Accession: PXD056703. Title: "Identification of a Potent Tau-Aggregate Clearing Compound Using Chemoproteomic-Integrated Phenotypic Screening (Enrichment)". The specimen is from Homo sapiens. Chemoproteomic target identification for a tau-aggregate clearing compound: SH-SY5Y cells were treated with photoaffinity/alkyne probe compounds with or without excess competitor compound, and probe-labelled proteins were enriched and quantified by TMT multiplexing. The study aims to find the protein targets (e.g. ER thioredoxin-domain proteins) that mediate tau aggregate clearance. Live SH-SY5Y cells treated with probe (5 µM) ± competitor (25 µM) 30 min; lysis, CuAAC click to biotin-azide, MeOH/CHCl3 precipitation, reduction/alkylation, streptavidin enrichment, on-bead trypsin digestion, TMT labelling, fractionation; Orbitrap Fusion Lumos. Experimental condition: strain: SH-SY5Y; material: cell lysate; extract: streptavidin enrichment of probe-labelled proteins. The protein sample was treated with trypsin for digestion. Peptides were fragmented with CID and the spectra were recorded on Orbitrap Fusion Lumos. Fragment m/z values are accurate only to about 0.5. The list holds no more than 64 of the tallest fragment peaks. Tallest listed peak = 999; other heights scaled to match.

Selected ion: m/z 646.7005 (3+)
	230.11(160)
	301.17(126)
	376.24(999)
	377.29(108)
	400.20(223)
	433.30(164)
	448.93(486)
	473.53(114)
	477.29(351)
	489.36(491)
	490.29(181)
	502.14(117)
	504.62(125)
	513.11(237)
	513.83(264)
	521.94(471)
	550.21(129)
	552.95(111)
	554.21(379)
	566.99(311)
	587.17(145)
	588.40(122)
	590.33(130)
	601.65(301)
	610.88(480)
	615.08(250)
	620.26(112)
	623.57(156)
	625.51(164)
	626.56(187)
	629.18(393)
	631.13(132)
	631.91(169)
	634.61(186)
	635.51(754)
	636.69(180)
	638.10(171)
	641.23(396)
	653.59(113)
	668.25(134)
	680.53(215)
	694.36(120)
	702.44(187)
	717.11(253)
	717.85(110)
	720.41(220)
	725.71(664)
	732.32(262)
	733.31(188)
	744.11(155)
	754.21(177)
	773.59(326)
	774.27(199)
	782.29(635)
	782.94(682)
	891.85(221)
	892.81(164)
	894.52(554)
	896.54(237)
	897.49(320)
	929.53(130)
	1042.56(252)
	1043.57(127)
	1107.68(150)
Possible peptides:
1. K(tmt)QEQANNPFYIK(tmt) 40%
Precursor neutral mass: 1937.080 Da
Peak labels:
ion	m/z
y1	376.24
b10(2+)	725.71
b11(2+)	782.29
y2	489.36
y5(2+)	448.93
b7(2+)	521.94
b7	1042.56
y5	896.54
y4(2+)	400.20
y2 isotope	490.29
b7 isotope	1043.57
y1 isotope	377.29